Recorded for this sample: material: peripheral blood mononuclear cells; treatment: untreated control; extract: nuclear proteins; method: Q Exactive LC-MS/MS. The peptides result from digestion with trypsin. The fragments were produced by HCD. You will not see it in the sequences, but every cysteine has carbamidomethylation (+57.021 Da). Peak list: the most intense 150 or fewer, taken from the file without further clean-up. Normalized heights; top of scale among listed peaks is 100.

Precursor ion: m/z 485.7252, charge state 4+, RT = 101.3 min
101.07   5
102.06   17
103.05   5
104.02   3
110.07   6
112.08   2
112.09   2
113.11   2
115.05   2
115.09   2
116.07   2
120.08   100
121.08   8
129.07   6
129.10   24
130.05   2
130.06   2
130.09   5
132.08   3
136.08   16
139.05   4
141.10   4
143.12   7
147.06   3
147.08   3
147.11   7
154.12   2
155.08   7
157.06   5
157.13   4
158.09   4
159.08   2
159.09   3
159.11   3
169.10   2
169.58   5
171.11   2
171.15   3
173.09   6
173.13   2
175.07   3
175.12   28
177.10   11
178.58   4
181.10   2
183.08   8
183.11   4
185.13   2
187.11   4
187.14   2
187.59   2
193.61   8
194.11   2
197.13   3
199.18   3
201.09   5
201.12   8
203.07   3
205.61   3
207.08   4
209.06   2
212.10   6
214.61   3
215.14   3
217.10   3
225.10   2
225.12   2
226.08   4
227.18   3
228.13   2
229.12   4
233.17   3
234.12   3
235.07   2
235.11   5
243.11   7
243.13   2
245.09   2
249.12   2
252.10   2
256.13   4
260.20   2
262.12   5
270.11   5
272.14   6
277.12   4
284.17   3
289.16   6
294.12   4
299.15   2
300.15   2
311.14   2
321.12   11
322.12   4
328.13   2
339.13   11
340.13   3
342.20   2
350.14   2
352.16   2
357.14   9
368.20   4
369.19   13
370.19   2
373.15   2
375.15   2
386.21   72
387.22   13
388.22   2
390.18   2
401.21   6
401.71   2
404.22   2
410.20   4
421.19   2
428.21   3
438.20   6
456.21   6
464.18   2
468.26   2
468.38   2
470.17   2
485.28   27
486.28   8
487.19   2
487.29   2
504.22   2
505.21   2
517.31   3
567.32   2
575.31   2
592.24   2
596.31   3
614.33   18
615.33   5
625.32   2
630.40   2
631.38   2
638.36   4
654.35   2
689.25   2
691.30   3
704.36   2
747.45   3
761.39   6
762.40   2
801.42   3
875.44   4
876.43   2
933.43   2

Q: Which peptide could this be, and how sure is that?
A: EASSVSDFNQNFEVPNR
Estimated probability: 0.99

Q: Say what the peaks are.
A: 101.07 = immonium Q, 102.06 = a1, 112.09 = immonium R-NH3, 120.08 = immonium F, 121.08 = immonium F M+1, 147.08 = internal-SS-CO, 157.06 = internal-SS-H2O, 158.09 = y1-NH3, 159.08 = internal-AS, 159.11 = internal-SV-CO, 169.10 = internal-SV-H2O, 173.09 = a2, 175.07 = internal-SS, 175.12 = y1, 183.08 = b2-H2O, 187.11 = internal-SV, 193.61 = y3++, 194.11 = y3++ M+1, 197.13 = internal-VP, 201.09 = b2, 201.12 = internal-EV-CO, 203.07 = internal-SD, 212.10 = internal-PN, 229.12 = internal-EV, 234.12 = internal-FN-CO, 243.11 = internal-NQ, 249.12 = internal-FE-CO, 262.12 = internal-FN, 270.11 = b3-H2O, 272.14 = y2-NH3, 277.12 = internal-FE, 289.16 = y2, 350.14 = internal-SDF, 357.14 = b4-H2O, 368.20 = y3-H2O, 369.19 = y3-NH3, 370.19 = y3-NH3 M+1, 375.15 = b4, 386.21 = y3, 387.22 = y3 M+1, 390.18 = internal-FNQ, 456.21 = b5-H2O, 464.18 = internal-SDFN, 468.26 = y4-NH3, 504.22 = internal-FNQN, 596.31 = y5-H2O, 614.33 = y5, 615.33 = y5 M+1, 761.39 = y6, 762.40 = y6 M+1, 875.44 = y7

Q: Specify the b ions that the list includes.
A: b2 and b4.